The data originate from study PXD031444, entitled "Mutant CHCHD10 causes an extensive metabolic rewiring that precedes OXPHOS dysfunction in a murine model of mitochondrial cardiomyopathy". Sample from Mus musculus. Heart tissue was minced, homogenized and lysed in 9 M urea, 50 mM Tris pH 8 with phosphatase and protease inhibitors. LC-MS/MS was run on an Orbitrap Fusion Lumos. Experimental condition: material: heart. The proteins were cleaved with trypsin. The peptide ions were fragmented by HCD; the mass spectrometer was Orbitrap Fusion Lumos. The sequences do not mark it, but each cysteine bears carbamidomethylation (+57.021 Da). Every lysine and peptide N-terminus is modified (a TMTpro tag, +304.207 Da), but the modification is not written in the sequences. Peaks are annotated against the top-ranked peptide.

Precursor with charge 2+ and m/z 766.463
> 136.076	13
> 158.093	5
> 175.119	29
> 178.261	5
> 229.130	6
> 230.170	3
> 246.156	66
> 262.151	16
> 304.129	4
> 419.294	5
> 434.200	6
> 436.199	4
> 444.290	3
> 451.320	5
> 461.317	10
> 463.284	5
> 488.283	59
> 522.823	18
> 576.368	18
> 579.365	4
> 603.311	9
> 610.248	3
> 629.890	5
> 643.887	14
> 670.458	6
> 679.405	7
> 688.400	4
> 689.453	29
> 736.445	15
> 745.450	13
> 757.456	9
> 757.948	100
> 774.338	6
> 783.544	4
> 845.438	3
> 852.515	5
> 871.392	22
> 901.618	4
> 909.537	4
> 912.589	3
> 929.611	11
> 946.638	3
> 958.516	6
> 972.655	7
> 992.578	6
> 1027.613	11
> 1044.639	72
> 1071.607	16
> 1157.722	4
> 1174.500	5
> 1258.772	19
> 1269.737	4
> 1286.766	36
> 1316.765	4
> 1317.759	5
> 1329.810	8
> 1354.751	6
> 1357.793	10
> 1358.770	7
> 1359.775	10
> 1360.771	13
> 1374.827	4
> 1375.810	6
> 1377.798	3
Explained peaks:
ion	m/z
y1+	175.119
y2+	246.156
y4+	488.283
y5+	603.311
y7+	845.438
y8+	958.516
y9+	1071.607
b1+	461.317
b5+	929.611
b6+	1044.639
b6++	522.823
b7+	1157.722
b7++	579.365
b8+	1286.766
b8++	643.887
b9+	1357.793
b9++	679.405
y1-NH3+	158.093
y2-NH3+	229.130
b3-NH3+	670.458
b4-NH3+	783.544
b5-NH3+	912.589
b6-NH3+	1027.613
b8-NH3+	1269.737
a5+	901.618
a8+	1258.772
a9+	1329.810
precursor-H2O++	757.456
precursor-NH3++	757.948
Peptide: RLLIEDLEAR
Certainty: near certain, 99%
Other contenders: n/a
Molecular formula: C61[13C]7H119N17[15N]2O20 | Monoisotopic mass: 1530.9054 Da | Bond coverage: 8 of 9 | Protein: NADH dehydrogenase [ubiquinone] 1 alpha subcomplex subunit 13 (Ndufa13, Q9ERS2) | Species: Mus musculus